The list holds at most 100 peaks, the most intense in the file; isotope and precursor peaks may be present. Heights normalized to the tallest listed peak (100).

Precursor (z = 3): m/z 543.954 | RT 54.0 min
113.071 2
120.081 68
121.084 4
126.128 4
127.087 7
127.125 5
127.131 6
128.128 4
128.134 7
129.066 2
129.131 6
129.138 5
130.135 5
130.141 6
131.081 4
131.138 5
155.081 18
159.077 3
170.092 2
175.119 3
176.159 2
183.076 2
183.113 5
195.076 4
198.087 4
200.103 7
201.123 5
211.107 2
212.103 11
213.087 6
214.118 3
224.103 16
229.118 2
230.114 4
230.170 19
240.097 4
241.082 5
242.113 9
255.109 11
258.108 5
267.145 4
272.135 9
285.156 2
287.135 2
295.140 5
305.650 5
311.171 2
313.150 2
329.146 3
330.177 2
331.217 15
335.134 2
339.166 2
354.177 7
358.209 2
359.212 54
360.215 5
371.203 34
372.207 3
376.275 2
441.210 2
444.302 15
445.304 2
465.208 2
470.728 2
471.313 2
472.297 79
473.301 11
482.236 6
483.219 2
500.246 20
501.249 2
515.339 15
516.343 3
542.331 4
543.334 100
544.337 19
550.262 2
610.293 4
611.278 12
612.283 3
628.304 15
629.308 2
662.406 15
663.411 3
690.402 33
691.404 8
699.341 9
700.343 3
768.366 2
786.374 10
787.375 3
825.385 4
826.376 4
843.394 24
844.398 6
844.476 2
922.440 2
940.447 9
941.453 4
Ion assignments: y1+ +R = 175.119, y2+ +D[Dehydrated] = 272.135, y3+ +V = 371.203, y4+ +E = 500.246, y5+ +Q = 628.304, y6+ +A = 699.341, y7+ +S = 786.374, y8+ +G = 843.394, y9+ +P = 940.447, y9++ = 470.728, b1+ +[TMT6plex]-E = 359.212, b2+ +L = 472.297, b4+ +AF = 690.402, b6+ +PG = 844.476, y2-NH3+ = 255.109, y3-NH3+ = 354.177, y4-H2O+ = 482.236, y4-NH3+ = 483.219, y4-NH3++ = 242.113, y5-H2O+ = 610.293, y5-NH3+ = 611.278, y5-H2O++ = 305.650, y7-H2O+ = 768.366, y8-H2O+ = 825.385, y8-NH3+ = 826.376, y9-H2O+ = 922.440, a1+ = 331.217, a2+ = 444.302, a3+ = 515.339, a4+ = 662.406, internal PG-CO = 127.087, internal SA-CO = 131.081, internal PG = 155.081, internal SA = 159.077, internal AQ = 200.103, internal EV-CO = 201.123, internal EV-H2O = 211.107, internal EV = 229.118, internal QE-CO = 230.114, internal QE-H2O = 240.097, internal QE = 258.108, internal SAQ = 287.135, internal PGSA = 313.150, internal AQE = 329.146, internal PGSAQ = 441.210, immonium F = 120.081, intact tag = 230.170, reporter = 126.128, reporter = 127.125, reporter = 127.131, reporter = 128.128, reporter = 128.134, reporter = 129.131, reporter = 129.138, reporter = 130.135, reporter = 130.141, reporter = 131.138, immonium F iso1 = 121.084, b1+ iso1 = 360.215, y3+ iso1 = 372.207, a2+ iso1 = 445.304, b2+ iso1 = 473.301, y4+ iso1 = 501.249, a3+ iso1 = 516.343, y5-NH3+ iso1 = 612.283, y5+ iso1 = 629.308, a4+ iso1 = 663.411, b4+ iso1 = 691.404, y6+ iso1 = 700.343, y7+ iso1 = 787.375, y8+ iso1 = 844.398, y9+ iso1 = 941.453
ID: [TMT6plex]-ELAFPGSAQEVD[Dehydrated]R
Confidence in the match: fairly high, 90%
Theoretical neutral mass: 1628.8361 Da
Matched intensity: 77%
Residues the ladder does not order: A3-F4

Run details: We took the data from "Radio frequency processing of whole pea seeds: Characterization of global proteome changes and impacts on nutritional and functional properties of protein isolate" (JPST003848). Sample: Lathyrus oleraceus subsp. oleraceus. Experimental condition: material: seed protein isolate. The protease used was trypsin. Data were collected with HCD fragmentation on Q Exactive.